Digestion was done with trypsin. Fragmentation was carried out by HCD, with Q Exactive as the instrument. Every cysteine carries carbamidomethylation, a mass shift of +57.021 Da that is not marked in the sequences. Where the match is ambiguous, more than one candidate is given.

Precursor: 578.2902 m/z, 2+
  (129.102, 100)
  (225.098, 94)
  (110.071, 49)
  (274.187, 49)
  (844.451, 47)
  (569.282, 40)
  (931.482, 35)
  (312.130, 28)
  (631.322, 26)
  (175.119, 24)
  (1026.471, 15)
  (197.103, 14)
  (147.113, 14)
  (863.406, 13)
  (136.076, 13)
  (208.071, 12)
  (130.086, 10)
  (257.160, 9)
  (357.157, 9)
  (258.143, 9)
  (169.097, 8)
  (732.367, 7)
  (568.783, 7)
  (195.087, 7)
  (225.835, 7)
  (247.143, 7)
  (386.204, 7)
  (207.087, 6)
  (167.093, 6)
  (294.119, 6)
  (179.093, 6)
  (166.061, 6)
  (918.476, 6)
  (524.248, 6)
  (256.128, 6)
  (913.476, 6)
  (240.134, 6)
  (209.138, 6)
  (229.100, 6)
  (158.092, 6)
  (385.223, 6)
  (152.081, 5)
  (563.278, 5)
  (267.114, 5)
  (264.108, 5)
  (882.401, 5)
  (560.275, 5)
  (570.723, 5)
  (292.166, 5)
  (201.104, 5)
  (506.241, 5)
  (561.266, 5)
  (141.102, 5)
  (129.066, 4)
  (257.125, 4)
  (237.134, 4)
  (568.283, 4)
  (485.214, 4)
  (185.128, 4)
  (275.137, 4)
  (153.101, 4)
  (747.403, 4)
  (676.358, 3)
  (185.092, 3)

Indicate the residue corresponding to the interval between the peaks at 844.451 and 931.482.
Gap of 87.031 observed, consistent with residue mass 87.032 for serine (S).

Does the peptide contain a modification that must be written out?
No, none to report.

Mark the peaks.
110.071 is H immonium; 141.102 is PA-28 internal; 158.092 is y1-17; 169.097 is PA internal; 175.119 is y1; 185.092 is SP internal; 185.128 is AL internal; 197.103 is a2; 207.087 is b2-18; 225.098 is b2; 256.128 is SPA internal; 257.160 is y2-17; 274.187 is y2; 294.119 is b3-18; 312.130 is b3; 563.278 is y5; 569.282 is parent-18^2+; 676.358 is y6; 747.403 is y7; 844.451 is y8; 882.401 is b9; 913.476 is y9-18; 931.482 is y9

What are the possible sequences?
SHSPALSSDVR - 99%

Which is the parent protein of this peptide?
AT-rich interactive domain-containing protein 2 (ARID2, Q68CP9), residues 1494 to 1504.

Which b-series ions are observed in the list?
b2, b3 and b9.

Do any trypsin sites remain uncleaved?
Zero.

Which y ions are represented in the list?
y1, y2, y5, y6, y7, y8 and y9.